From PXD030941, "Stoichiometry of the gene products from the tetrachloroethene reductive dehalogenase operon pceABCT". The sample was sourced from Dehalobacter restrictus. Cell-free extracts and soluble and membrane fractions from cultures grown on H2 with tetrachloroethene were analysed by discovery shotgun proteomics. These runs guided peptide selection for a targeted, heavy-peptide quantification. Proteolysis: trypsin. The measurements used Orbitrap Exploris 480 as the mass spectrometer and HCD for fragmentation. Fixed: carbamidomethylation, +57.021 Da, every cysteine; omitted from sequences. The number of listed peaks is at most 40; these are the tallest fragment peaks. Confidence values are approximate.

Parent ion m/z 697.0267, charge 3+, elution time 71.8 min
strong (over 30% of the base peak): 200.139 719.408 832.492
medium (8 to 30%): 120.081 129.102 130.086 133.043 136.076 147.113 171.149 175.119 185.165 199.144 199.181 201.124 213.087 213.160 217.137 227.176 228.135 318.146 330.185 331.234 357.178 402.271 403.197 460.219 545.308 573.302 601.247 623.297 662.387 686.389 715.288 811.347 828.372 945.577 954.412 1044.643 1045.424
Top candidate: NLEEDNIGCVILGPYAAIK, secure, 99%
Chemical formula: C92H149N23O30S; Calculated monoisotopic mass: 2088.0561 Da; Precursor error: +1.0 ppm; Share of listed intensity explained: 70%; Backbone bonds with an ion: 13 of 18; Source protein: ATP synthase subunit alpha (atpA, A0A857DK31); Residues: 65-83; Species: Dehalobacter restrictus; Peptide ends: one end was not made by the enzyme
Ion assignments: y1 at 147.11, y3 at 331.23, y4 at 402.27, y6 at 662.39, y7 at 719.41, y8 at 832.49, y9 at 945.58, y10 at 1044.64, b2 at 228.14, b3 at 357.18, b5 at 601.25, b6 at 715.29, b7 at 828.37, b9 at 1045.42, y1-H2O at 129.10, y1-NH3 at 130.09, b7-NH3 at 811.35, a2 at 200.14, internal VI-CO at 185.17, internal IL-CO at 199.18, internal VI at 213.16, internal IL at 227.18, internal GPY at 318.15, internal PYAA at 403.20, imm. C(cam) at 133.04, imm. Y at 136.08